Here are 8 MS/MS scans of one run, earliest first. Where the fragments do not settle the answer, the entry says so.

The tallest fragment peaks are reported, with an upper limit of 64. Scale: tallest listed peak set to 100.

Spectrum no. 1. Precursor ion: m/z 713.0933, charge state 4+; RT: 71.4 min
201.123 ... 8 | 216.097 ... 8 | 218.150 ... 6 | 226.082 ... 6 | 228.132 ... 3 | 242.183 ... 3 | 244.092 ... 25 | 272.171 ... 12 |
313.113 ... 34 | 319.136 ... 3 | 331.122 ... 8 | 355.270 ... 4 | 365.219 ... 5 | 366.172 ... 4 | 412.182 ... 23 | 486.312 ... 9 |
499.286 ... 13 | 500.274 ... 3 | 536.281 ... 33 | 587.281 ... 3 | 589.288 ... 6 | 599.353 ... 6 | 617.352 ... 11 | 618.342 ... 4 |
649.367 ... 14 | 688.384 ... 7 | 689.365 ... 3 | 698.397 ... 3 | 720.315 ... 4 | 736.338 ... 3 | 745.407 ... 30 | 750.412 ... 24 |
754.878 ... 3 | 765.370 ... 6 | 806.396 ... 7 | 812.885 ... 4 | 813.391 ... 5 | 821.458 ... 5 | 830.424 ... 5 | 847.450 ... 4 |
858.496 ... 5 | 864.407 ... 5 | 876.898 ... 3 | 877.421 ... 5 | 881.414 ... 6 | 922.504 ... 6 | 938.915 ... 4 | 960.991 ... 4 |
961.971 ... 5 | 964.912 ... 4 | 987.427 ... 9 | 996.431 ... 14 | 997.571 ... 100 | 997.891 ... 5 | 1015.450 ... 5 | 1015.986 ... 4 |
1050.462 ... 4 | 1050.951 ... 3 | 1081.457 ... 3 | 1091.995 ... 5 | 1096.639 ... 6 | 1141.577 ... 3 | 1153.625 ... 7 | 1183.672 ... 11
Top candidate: KLLMM(+15.99)AGIDDCYTS(-18.01)ARGCTATLGNFAK
ID confidence: 15%
Lower-ranked matches: KLLMM(+15.99)AGIDDCYT(-18.01)SARGCTATLGNFAK (10%); KLLMM(+15.99)AGID(-18.01)DCYTSARGCTATLGNFAK (5%); KLLMM(+15.99)AGIDD(-18.01)CYTSARGCTATLGNFAK (5%)
Annotation, assuming the first: 218.15 -> y2 +AK, 365.22 -> y3 +F, 536.28 -> y5 +GN, 649.37 -> y6 +L, 750.41 -> y7 +T, 821.46 -> y8 +A, 922.50 -> y9 +T, 242.18 -> b2 +KL, 355.27 -> b3 +L, 486.31 -> b4 +M, 736.34 -> b13++, 1050.46 -> b20++, 201.12 -> y2-NH3, 812.89 -> y16-H2O++, 813.39 -> y16-NH3++, 864.41 -> y17-H2O++, 1092.00 -> b21-H2O++

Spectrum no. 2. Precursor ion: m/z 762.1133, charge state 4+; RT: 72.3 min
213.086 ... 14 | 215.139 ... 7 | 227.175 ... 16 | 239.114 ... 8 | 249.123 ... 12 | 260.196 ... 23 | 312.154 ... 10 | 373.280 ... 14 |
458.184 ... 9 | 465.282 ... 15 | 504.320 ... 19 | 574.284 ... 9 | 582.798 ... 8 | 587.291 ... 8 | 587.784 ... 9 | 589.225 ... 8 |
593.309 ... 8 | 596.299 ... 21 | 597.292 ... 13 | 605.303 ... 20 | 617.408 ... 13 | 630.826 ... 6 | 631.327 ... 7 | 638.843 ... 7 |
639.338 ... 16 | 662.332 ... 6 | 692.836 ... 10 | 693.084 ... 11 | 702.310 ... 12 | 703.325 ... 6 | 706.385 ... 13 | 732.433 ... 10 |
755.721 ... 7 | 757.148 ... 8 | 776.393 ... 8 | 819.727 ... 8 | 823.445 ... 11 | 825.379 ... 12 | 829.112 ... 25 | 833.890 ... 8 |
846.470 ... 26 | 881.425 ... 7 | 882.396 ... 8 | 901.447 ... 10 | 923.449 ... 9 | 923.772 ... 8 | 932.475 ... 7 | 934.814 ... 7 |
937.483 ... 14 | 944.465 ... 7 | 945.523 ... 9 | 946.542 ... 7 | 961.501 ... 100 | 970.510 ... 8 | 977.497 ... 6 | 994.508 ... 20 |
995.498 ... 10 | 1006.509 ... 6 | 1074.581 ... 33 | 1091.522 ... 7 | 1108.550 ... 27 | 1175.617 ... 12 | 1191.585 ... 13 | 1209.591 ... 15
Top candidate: no confident match

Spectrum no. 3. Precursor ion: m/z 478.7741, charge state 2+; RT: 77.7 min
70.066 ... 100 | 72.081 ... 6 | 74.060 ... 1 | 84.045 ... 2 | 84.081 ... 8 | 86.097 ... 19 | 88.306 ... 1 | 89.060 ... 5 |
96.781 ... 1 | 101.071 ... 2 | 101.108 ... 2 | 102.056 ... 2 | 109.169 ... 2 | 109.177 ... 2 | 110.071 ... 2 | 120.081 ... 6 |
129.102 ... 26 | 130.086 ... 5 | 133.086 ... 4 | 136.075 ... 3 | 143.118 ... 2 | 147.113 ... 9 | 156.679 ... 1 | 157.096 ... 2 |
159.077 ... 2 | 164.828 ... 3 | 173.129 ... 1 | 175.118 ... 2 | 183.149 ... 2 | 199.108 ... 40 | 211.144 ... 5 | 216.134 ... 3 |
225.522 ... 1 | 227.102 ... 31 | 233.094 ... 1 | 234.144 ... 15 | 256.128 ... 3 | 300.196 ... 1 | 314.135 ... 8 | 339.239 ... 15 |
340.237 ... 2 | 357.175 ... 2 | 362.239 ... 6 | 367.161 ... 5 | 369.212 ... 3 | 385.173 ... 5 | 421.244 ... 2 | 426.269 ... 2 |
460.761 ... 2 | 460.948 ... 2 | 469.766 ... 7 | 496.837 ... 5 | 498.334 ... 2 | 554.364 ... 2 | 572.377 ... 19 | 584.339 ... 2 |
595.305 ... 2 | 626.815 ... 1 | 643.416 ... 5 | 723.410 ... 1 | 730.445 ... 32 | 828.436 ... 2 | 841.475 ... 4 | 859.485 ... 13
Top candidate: PESAPLKSK
ID confidence: 99%
Lower-ranked matches: n/a
Annotation: 147.11 -> y1 +K, 234.14 -> y2 +S, 362.24 -> y3 +K, 572.38 -> y5 +PL, 643.42 -> y6 +A, 730.45 -> y7 +S, 859.49 -> y8 +E, 227.10 -> b2 +PE, 314.14 -> b3 +S, 385.17 -> b4 +A, 595.31 -> b6 +PL, 723.41 -> b7 +K, 129.10 -> y1-H2O, 130.09 -> y1-NH3, 216.13 -> y2-H2O, 554.36 -> y5-H2O, 841.48 -> y8-H2O, 421.24 -> y8-H2O++, 367.16 -> b4-H2O, 199.11 -> a2, 357.18 -> a4, 469.77 -> precursor-H2O++, 159.08 -> internal SA, 183.15 -> internal PL-CO, 211.14 -> internal PL, 256.13 -> internal SAP, 339.24 -> internal PLK, 369.21 -> internal SAPL, 426.27 -> internal PLKS, 70.07 -> imm. P, 84.05 -> imm. E-H2O, 84.08 -> imm. K-NH3, 86.10 -> imm. L/I, 101.11 -> imm. K, 102.06 -> imm. E

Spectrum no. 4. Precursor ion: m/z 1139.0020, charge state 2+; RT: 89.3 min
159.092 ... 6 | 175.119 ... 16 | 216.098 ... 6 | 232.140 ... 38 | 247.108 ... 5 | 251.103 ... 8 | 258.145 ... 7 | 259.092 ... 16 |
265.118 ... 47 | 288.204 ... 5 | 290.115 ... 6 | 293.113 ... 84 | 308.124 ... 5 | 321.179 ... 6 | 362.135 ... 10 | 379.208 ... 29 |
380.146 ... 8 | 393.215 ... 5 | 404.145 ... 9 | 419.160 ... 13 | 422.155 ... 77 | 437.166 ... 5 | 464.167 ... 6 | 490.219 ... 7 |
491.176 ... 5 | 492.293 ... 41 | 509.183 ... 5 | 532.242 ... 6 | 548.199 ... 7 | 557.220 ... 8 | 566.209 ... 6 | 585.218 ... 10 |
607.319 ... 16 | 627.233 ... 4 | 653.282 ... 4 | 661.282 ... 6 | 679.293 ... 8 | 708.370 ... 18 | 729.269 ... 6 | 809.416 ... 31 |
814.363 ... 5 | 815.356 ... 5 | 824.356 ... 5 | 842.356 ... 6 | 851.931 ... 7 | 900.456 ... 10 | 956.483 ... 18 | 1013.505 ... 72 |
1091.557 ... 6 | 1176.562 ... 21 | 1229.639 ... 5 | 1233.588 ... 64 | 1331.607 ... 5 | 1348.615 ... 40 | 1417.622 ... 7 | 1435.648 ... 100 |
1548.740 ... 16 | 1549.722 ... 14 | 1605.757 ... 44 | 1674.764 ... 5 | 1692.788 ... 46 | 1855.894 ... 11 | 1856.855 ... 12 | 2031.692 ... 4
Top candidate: YEEYSGLSDGYGFTTDLFGR
ID confidence: 99%
Lower-ranked matches: n/a
Annotation: 175.12 -> y1 +R, 232.14 -> y2 +G, 379.21 -> y3 +F, 492.29 -> y4 +L, 607.32 -> y5 +D, 708.37 -> y6 +T, 809.42 -> y7 +T, 956.48 -> y8 +F, 1013.51 -> y9 +G, 1176.56 -> y10 +Y, 1233.59 -> y11 +G, 1348.62 -> y12 +D, 1435.65 -> y13 +S, 1548.74 -> y14 +L, 1605.76 -> y15 +G, 1692.79 -> y16 +S, 293.11 -> b2 +YE, 422.16 -> b3 +E, 585.22 -> b4 +Y, 729.27 -> b6 +SG, 842.36 -> b7 +L, 1674.76 -> y16-H2O, 404.15 -> b3-H2O, 265.12 -> a2, 557.22 -> a4, 814.36 -> a7, 251.10 -> internal YS, 258.15 -> internal SGL, 259.09 -> internal EE, 290.12 -> internal YSG-H2O, 308.12 -> internal YSG, 362.14 -> internal EYS-H2O, 380.15 -> internal EYS, 437.17 -> internal EYSG

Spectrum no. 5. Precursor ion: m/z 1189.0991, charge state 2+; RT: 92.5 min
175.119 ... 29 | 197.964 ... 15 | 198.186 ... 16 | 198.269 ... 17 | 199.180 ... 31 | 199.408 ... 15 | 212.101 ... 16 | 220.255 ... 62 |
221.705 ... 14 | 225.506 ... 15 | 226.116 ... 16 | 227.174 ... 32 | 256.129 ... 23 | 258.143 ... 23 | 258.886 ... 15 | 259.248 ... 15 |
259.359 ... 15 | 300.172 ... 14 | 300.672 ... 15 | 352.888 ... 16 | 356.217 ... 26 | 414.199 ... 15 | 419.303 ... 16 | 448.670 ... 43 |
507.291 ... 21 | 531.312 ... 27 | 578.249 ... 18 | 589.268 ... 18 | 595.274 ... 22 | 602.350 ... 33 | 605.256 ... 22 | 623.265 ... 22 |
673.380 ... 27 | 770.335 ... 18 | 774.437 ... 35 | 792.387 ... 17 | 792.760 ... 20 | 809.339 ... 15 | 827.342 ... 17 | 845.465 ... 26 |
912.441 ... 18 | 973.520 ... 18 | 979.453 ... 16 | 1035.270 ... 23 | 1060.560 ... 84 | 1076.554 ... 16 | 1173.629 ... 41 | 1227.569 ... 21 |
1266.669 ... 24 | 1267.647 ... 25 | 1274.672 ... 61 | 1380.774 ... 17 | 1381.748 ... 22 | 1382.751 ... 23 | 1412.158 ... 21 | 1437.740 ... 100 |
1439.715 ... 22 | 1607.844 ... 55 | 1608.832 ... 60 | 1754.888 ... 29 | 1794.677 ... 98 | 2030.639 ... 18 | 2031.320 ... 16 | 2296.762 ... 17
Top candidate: YSDSGLFGIYTISQATAAGDVIK
ID confidence: 99%
Lower-ranked matches: n/a
Annotation: 531.31 -> y5, 602.35 -> y6 +A, 673.38 -> y7 +A, 774.44 -> y8 +T, 845.47 -> y9 +A, 973.52 -> y10 +Q, 1060.56 -> y11 +S, 1173.63 -> y12 +I, 1274.67 -> y13 +T, 1437.74 -> y14 +Y, 1607.84 -> y16 +GI, 1754.89 -> y17 +F, 623.27 -> b6, 770.34 -> b7 +F, 827.34 -> b8 +G, 605.26 -> b6-H2O, 809.34 -> b8-H2O, 258.14 -> internal SGL

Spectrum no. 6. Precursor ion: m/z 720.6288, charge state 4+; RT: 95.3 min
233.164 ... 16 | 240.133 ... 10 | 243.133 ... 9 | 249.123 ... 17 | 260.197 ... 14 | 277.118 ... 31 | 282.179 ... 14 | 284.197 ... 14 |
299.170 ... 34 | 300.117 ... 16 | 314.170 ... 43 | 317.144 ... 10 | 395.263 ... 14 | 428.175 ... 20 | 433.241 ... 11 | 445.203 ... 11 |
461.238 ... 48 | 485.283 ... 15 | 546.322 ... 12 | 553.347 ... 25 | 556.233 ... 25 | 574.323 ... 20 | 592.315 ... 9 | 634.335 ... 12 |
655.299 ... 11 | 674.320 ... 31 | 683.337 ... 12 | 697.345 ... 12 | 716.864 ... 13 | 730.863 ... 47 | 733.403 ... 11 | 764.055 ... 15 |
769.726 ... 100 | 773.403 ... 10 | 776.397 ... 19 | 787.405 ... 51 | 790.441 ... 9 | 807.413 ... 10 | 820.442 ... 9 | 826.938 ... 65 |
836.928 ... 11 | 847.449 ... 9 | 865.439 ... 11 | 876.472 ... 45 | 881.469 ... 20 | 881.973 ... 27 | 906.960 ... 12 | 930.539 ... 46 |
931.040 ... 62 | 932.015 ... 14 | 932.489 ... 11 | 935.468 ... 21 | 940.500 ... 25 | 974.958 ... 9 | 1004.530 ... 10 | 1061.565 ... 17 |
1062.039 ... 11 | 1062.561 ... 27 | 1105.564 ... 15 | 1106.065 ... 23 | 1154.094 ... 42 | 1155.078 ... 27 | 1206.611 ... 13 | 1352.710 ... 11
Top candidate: RRGYGEEGGGGLTGLLVGTLDSVLDSTAK as its M+1 isotope
ID confidence: 90%
Lower-ranked matches: n/a
Annotation: 634.34 -> y6, 733.40 -> y7 +V, 820.44 -> y8 +S, 935.47 -> y9 +D, 1206.61 -> y12 +GTL, 674.32 -> b14++, 730.86 -> b15++ +L, 787.41 -> b16++ +L, 836.93 -> b17++ +V, 865.44 -> b18++ +G, 1352.71 -> y28-H2O++, 906.96 -> b19-H2O++

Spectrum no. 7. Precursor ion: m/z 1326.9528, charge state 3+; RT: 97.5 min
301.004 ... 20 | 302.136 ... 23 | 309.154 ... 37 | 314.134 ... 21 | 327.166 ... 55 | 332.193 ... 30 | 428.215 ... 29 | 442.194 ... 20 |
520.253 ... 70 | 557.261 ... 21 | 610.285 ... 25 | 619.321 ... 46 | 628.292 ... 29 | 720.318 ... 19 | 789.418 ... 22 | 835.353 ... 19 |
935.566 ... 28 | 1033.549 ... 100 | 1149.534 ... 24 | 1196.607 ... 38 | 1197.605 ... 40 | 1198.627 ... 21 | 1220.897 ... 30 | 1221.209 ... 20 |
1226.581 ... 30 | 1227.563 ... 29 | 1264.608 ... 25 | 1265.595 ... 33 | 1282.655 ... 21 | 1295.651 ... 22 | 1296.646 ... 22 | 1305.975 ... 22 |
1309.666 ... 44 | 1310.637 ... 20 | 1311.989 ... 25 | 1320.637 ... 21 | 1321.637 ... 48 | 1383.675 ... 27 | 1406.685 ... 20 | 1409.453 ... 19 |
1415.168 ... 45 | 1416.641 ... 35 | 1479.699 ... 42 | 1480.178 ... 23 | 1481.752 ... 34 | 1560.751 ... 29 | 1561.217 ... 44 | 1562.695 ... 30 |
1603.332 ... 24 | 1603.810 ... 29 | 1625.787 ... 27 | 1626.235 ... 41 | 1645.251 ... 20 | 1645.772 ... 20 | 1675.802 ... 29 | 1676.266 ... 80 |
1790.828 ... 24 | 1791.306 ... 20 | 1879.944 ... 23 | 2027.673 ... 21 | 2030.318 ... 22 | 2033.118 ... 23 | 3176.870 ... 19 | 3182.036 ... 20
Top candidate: SVDPTQTEYQ(+0.98)GMIEIVEEGDM(+15.99)KGEVYPFGIVGMANK
ID confidence: 70%
Lower-ranked matches: SVDPTQTEYQ(+0.98)GM(+15.99)IEIVEEGDMKGEVYPFGIVGMANK (10%)
Annotation, assuming the first: 332.19 -> y3 +ANK, 520.25 -> y5 +GM, 619.32 -> y6 +V, 789.42 -> y8 +GI, 1033.55 -> y10 +PF, 1196.61 -> y11 +Y, 1481.75 -> y14 +GEV, 1264.61 -> y23++, 1415.17 -> y26++ +GMI, 1479.70 -> y27++ +Q(+0.98), 1561.22 -> y28++ +Y, 1676.27 -> y30++ +TE, 1790.83 -> y32++ +TQ, 302.14 -> b3 +SVD, 628.29 -> b6 +PTQ, 1406.69 -> y26-NH3++, 610.29 -> b6-H2O, 1562.70 -> b14-H2O, 309.15 -> internal PTQ-H2O, 314.13 -> internal DPT, 327.17 -> internal PTQ, 428.22 -> internal PTQT, 442.19 -> internal DPTQ, 720.32 -> internal PTQTEY, 1197.61 -> y11 isotope

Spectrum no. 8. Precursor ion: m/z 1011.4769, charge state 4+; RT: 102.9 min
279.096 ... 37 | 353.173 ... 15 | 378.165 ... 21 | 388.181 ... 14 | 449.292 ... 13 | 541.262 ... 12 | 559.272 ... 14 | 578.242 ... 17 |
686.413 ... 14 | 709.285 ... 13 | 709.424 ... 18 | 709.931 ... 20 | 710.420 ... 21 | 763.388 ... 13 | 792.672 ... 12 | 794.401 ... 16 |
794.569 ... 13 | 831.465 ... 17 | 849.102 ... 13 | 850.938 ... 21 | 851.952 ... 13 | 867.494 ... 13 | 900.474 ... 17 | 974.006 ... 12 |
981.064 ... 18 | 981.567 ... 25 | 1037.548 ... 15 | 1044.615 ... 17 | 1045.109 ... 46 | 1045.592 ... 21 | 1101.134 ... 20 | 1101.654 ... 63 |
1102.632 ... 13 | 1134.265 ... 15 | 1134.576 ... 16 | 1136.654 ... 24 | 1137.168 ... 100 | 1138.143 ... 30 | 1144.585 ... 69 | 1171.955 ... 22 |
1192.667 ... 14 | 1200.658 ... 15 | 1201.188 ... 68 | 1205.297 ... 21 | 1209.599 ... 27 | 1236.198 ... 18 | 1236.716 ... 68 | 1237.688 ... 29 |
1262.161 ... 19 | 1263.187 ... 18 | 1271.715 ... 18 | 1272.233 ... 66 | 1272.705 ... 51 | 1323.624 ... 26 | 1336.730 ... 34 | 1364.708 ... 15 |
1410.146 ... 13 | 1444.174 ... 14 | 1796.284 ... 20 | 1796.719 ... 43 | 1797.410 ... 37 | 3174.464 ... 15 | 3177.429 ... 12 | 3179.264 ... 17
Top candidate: DYVEAMWLM(+15.99)LQNDEPEDFVIATGEVHSVREFVEK as its M+1 isotope
ID confidence: 85%
Lower-ranked matches: n/a
Annotation: 794.40 -> y14++, 850.94 -> y15++ +I, 900.47 -> y16++ +V, 974.01 -> y17++ +F, 1144.59 -> y20++ +PED, 763.39 -> y20+++, 1323.62 -> y23++ +NDE, 1444.17 -> y25++ +LQ, 279.10 -> b2 +DY, 378.17 -> b3 +V, 578.24 -> b5 +EA, 709.29 -> b6 +M

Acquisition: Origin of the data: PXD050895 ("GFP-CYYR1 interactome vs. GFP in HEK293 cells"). Sample origin: Homo sapiens. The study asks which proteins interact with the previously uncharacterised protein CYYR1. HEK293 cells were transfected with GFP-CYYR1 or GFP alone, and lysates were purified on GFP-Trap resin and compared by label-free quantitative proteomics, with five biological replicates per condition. Sample conditions: strain: HEK293; material: cell lysate; extract: GFP-Trap affinity pull-down. For digestion, trypsin was used. Spectra were acquired by HCD fragmentation; the instrument was Q Exactive HF-X.